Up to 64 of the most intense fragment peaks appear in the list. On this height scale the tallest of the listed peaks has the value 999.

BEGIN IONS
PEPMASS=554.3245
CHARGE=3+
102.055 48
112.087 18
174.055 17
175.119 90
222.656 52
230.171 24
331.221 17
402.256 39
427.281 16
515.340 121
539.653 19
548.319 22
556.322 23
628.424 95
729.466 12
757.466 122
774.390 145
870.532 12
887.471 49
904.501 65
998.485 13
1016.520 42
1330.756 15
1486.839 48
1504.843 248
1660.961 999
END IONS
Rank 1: [+229.1629]-TALLELW[+31.9898]ELRR (confidence 90%)
Modifications: a TMT 6/10/11-plex tag on the N-terminus and dioxidation on W7; Elemental formula: C72[13C]4H126N19[15N]O21; Monoisotopic mass: 1659.9511 Da; Backbone bonds with an ion: 8 of 10; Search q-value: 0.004; Organism: Mus musculus
Fragment assignments:
175.119	y1
222.656	y3^2
904.501	y6
331.221	b1
402.256	b2
515.340	b3
628.424	b4
757.466	b5
1330.756	b9
1486.839	b10
427.281	y3-NH3
556.322	y4-NH3
774.390	y5-NH3
887.471	y6-NH3
1016.520	y7-NH3
548.319	prec-H2O^3
1660.961	prec
102.055	imm E
112.087	imm R-NH3
230.171	cleaved tag

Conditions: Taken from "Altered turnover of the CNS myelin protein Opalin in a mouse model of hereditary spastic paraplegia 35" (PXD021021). The sample was taken from Mus musculus. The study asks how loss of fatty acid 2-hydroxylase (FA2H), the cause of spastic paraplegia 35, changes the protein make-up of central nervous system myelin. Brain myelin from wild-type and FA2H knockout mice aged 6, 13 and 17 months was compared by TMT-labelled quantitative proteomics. Sample details: material: brain myelin; mixed conditions: wild type and FA2H knockout at 6, 13 and 17 months. Cleaved with trypsin. MS used: LTQ Orbitrap Velos. Processing: isotope clusters collapsed and converted to charge 1; other peaks left as measured.